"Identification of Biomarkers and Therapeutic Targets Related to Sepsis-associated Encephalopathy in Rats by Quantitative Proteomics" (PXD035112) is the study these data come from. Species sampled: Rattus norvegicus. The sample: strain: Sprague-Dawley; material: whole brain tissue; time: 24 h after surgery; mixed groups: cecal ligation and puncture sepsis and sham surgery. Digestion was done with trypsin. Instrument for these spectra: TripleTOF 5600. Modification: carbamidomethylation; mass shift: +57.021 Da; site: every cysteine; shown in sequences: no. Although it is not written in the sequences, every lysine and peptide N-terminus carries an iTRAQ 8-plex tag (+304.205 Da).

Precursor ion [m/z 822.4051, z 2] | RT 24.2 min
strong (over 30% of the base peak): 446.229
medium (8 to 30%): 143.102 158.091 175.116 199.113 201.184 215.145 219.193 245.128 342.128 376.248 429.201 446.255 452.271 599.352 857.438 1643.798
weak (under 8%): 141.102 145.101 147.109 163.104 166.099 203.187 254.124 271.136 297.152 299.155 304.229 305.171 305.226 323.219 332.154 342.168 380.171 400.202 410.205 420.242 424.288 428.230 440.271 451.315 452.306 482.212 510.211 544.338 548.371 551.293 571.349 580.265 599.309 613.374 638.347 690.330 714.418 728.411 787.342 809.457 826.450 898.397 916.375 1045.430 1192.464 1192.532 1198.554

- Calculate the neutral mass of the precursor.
  1642.796 Da, obtained as 2 × (m/z − 1.00728).

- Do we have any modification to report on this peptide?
  No.

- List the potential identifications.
  FFEEPEDPSSR, 0.99

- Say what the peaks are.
  175.12 y1, 446.23 y4, 1045.43 y9, 1192.53 y10, 599.35 b2, 857.44 b4, 1198.55 b7, 158.09 y1-NH3, 245.13 y2-NH3, 332.15 y3-NH3, 428.23 y4-H2O, 429.20 y4-NH3, 898.40 y8-H2O, 424.29 a1, 571.35 a2, 342.13 internal PED

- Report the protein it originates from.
  Serine/threonine-protein phosphatase 2A 55 kDa regulatory subunit B delta isoform (Ppp2r2d, P56932), residues 274 to 284.

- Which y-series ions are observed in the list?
  y1, y4, y9 and y10.

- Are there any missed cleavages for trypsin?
  Missed sites: 0.